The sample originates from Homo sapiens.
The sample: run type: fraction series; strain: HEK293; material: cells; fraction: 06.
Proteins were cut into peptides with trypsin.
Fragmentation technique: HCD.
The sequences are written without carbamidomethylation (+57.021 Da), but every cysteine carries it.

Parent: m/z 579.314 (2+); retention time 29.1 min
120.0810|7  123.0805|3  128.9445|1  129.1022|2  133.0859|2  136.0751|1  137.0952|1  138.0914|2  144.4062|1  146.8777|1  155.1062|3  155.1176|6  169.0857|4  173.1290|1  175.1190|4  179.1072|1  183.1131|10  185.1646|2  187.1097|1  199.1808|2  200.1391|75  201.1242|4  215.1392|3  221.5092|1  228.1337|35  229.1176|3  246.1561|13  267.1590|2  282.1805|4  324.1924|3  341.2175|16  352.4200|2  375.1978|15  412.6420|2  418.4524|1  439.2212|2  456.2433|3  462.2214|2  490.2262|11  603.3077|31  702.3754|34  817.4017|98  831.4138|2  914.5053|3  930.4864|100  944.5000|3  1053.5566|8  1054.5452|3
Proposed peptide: NLLDVIDQ[+0.9840]AR [99%]
Mods: deamidation on Q8 | Calculated monoisotopic mass: 1156.6088 Da | Cleavages seen: 8 of 9 | Residues whose order the peaks leave open: N1-L2
Peak labels:
175.1190 → y1
200.1391 → a2
201.1242 → int. LD-CO
228.1337 → b2
229.1176 → int. LD
246.1561 → y2
324.1924 → b3-NH3
341.2175 → b3
375.1978 → y3
439.2212 → b4-NH3
456.2433 → b4
490.2262 → y4
603.3077 → y5
702.3754 → y6
817.4017 → y7
930.4864 → y8